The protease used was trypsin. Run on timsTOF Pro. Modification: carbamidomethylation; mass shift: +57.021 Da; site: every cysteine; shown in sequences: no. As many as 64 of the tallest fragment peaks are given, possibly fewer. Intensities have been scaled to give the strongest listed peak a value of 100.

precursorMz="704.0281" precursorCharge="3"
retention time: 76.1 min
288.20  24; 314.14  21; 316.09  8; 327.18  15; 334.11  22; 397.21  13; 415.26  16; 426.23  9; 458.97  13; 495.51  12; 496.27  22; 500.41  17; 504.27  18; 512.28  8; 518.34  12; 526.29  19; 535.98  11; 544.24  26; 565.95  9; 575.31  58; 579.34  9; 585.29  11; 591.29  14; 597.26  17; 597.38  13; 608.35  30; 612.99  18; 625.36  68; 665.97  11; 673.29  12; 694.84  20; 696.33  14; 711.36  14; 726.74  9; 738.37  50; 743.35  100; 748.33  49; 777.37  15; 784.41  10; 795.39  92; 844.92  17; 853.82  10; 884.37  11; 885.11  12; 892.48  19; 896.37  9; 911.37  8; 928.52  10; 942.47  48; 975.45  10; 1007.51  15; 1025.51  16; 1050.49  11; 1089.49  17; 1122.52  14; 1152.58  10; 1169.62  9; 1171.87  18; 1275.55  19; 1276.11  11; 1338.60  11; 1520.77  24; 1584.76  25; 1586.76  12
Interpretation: VINAQVPLGEM(ox)FGYATDLR
Confidence: high
Alternative assignments: none in contention
Mods: oxidation on M11 | Chemical formula: C94H148N24O29S | Error: +2.8 ppm | Explained intensity: 55% | Cleavages seen: 10 of 18 | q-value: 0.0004 | Precursor neutral mass: 2109.062 Da
Ions assigned:
288.20  24 "y2"; 314.14  21 "internal NAQ"; 316.09  8 "internal GEM(ox)-18"; 327.18  15 "?"; 334.11  22 "internal GEM(ox)"; 397.21  13 "internal PLGE"; 415.26  16 "?"; 426.23  9 "?"; 458.97  13 "?"; 495.51  12 "?"; 496.27  22 "?"; 500.41  17 "?"; 504.27  18 "y4"; 512.28  8 "?"; 518.34  12 "?"; 526.29  19 "b5"; 535.98  11 "?"; 544.24  26 "internal PLGEM(ox)"; 565.95  9 "?"; 575.31  58 "y5"; 579.34  9 "?"; 585.29  11 "?"; 591.29  14 "?"; 597.26  17 "?"; 597.38  13 "?"; 608.35  30 "b6-17"; 612.99  18 "?"; 625.36  68 "b6"; 665.97  11 "?"; 673.29  12 "?"; 694.84  20 "?"; 696.33  14 "?"; 711.36  14 "y13-64(2+)"; 726.74  9 "?"; 738.37  50 "y6"; 743.35  100 "y13(2+)"; 748.33  49 "?"; 777.37  15 "y7-18"; 784.41  10 "?"; 795.39  92 "y7"; 844.92  17 "?"; 853.82  10 "?"; 884.37  11 "?"; 885.11  12 "?"; 892.48  19 "?"; 896.37  9 "?"; 911.37  8 "?"; 928.52  10 "?"; 942.47  48 "y8"; 975.45  10 "?"; 1007.51  15 "?"; 1025.51  16 "?"; 1050.49  11 "?"; 1089.49  17 "y9"; 1122.52  14 "?"; 1152.58  10 "?"; 1169.62  9 "?"; 1171.87  18 "?"; 1275.55  19 "y11"; 1276.11  11 "?"; 1338.60  11 "?"; 1520.77  24 "y14-64"; 1584.76  25 "y14"; 1586.76  12 "?"